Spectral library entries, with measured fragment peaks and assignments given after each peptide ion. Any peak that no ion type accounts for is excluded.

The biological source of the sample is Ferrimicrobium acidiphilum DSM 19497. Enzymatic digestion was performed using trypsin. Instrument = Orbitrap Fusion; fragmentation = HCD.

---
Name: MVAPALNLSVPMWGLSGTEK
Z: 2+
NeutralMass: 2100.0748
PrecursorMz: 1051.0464
Mz: [231.1162, 302.1517, 396.2262, 434.2238, 509.3089, 691.3655, 877.4414, 900.4702, 1105.5369, 1204.5902, 1291.6451, 1404.7202, 1518.7563]
RelativeIntensity: [6, 5, 11, 5, 6, 17, 9, 13, 100, 10, 36, 14, 20]
ion: ["b(2)", "b(3)", "int(PALN)", "y(4)", "int(PALNL)", "y(7)", "y(8)", "y(17)++", "y(10)", "y(11)", "y(12)", "y(13)", "y(14)"]
Certainty: 99%

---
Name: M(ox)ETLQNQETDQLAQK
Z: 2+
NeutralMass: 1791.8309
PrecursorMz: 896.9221
Mz: [277.0859, 346.2092, 360.1206, 378.1345, 473.2091, 702.3794, 803.4291, 864.9304, 887.9241, 888.4166, 932.4726, 1060.5328, 1174.5743, 1285.6031, 1302.6252, 1415.7211]
RelativeIntensity: [43, 32, 20, 26, 20, 17, 40, 24, 21, 50, 44, 41, 100, 26, 62, 36]
ion: ["b(2)", "y(3)", "b(3)-H2O", "b(3)", "b(4)-H2O", "y(6)", "y(7)", "precursor-CH4SO++", "precursor-H2O++", "precursor-NH3++", "y(8)", "y(9)", "y(10)", "y(11)-NH3", "y(11)", "y(12)"]
Certainty: 99%

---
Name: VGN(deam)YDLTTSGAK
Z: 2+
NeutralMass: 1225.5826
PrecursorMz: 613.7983
Mz: [129.1022, 136.0757, 147.1124, 157.0971, 200.1407, 251.1034, 272.1250, 275.1723, 279.0990, 336.1204, 362.2038, 394.1255, 407.1936, 435.1882, 451.1473, 463.2529, 478.2395, 532.2066, 550.2165, 564.3010, 604.7974, 635.3055, 663.2967, 677.3861, 792.4128, 937.4731, 955.4762, 1052.4954, 1053.4860, 1070.5037, 1109.5121, 1127.5251]
RelativeIntensity: [6, 6, 2, 15, 2, 9, 31, 5, 5, 2, 7, 6, 14, 3, 6, 13, 2, 3, 9, 40, 7, 3, 3, 37, 72, 3, 42, 2, 2, 47, 5, 100]
ion: ["a(2)", "imm. Y", "y(1)", "b(2)", "y(2)-H2O", "int(N(deam)Y-CO)", "b(3)", "y(3)", "int(N(deam)Y)", "int(GN(deam)Y)", "y(4)", "int(N(deam)YD)", "a(4)", "b(4)", "int(GN(deam)YD)", "y(5)", "y(9)++", "b(5)-H2O", "b(5)", "y(6)", "precursor-H2O++", "a(6)", "b(6)", "y(7)", "y(8)", "y(9)-H2O", "y(9)", "y(10)-H2O", "y(10)-NH3", "y(10)", "y(11)-H2O", "y(11)"]
Certainty: 99%

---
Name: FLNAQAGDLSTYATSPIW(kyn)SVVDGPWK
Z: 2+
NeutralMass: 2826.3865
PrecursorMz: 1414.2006
Mz: [186.0873, 261.1601, 314.1467, 375.2068, 430.2458, 446.2405, 487.2672, 557.2759, 574.2993, 602.2962, 628.3120, 685.3369, 701.3622, 817.3897, 887.4595, 888.4639, 930.4727, 1017.4995, 1077.5304, 1100.5375, 1287.6780, 1374.7114, 1475.7604, 1546.7961, 1709.8567, 1810.8932, 1897.9299]
RelativeIntensity: [17, 14, 17, 29, 19, 26, 100, 21, 20, 92, 27, 18, 67, 25, 38, 42, 22, 16, 22, 16, 64, 36, 54, 38, 44, 41, 49]
ion: ["int(NA)", "b(2)", "int(NAQ)", "b(3)", "y(3)", "b(4)", "y(4)", "b(5)-NH3", "b(5)", "y(5)", "b(6)-NH3", "b(7)-NH3", "y(6)", "b(8)", "y(8)", "y(8) iso1", "b(9)", "b(10)", "y(9)", "b(11)-H2O", "y(11)", "y(12)", "y(13)", "y(14)", "y(15)", "y(16)", "y(17)"]
Certainty: 90%

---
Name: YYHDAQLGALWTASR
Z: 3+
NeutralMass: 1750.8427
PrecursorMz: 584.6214
Mz: [159.0916, 175.1183, 253.0925, 262.1500, 302.1490, 310.6625, 333.1889, 434.2372, 464.1897, 510.2310, 579.2163, 602.3062, 620.3175, 650.2557, 733.4008, 778.3189, 804.4389, 861.4604, 891.4053, 948.4299, 974.5540, 1002.4304, 1019.4612, 1132.5469]
RelativeIntensity: [21, 4, 4, 6, 10, 8, 10, 56, 5, 5, 4, 10, 100, 5, 27, 23, 12, 26, 11, 15, 5, 7, 64, 18]
ion: ["imm. W", "y(1)", "int(HD)", "y(2)", "y(5)-NH3++", "y(5)++", "y(3)", "y(4)", "b(3)", "b(9)++", "b(4)", "y(5)-H2O", "y(5)", "b(5)", "y(6)", "b(6)", "y(7)", "y(8)", "b(7)", "b(8)", "y(9)", "b(9)-NH3", "b(9)", "b(10)"]
Certainty: 99%